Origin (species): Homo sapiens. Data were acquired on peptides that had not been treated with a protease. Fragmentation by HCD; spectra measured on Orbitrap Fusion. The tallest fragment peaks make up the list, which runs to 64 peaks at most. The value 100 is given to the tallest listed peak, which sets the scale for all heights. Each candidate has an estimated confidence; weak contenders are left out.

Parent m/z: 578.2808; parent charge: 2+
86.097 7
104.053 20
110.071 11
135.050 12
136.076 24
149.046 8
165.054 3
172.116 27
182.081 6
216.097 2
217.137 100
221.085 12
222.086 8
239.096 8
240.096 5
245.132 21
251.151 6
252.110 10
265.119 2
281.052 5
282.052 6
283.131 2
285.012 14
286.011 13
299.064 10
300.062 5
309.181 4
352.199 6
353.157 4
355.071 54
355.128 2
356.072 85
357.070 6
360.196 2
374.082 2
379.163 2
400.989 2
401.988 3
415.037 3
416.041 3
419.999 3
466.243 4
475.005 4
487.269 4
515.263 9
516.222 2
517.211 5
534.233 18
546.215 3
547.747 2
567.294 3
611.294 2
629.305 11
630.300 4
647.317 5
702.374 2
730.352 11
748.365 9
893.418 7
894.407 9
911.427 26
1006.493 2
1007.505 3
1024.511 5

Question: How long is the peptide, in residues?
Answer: 9 amino acid residues.

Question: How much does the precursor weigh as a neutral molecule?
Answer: (m/z − 1.00728) × 2 = 1154.547 Da.

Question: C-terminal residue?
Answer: Tyrosine, Y.

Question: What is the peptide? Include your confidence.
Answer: {"MLYTIHNTY": "99%"}

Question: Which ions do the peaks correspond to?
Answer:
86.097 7 L/I immonium
104.053 20 M immonium
110.071 11 H immonium
135.050 12 none
136.076 24 Y immonium
149.046 8 none
165.054 3 none
172.116 27 none
182.081 6 y_1+
216.097 2 int(NT)
217.137 100 a_2+
221.085 12 none
222.086 8 none
239.096 8 none
240.096 5 none
245.132 21 b_2+
251.151 6 int(IH)
252.110 10 int(HN)
265.119 2 y_2-H2O+
281.052 5 none
282.052 6 none
283.131 2 y_2+
285.012 14 none
286.011 13 none
299.064 10 none
300.062 5 none
309.181 4 none
352.199 6 int(TIH)
353.157 4 int(HNT)
355.071 54 none
355.128 2 none
356.072 85 none
357.070 6 none
360.196 2 none
374.082 2 none
379.163 2 y_3-H2O+
400.989 2 none
401.988 3 none
415.037 3 none
416.041 3 none
419.999 3 none
466.243 4 int(TIHN)
475.005 4 none
487.269 4 none
515.263 9 int(YTIH)
516.222 2 y_4-H2O+
517.211 5 none
534.233 18 y_4+
546.215 3 none
547.747 2 none
567.294 3 none
611.294 2 none
629.305 11 y_5-H2O+
630.300 4 none
647.317 5 y_5+
702.374 2 none
730.352 11 y_6-H2O+
748.365 9 y_6+
893.418 7 y_7-H2O+
894.407 9 y_7-NH3+
911.427 26 y_7+
1006.493 2 y_8-H2O+
1007.505 3 none
1024.511 5 y_8+

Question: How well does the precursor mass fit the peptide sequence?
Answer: Taking 578.2788 as the calculated m/z, the error equals +3.5 ppm.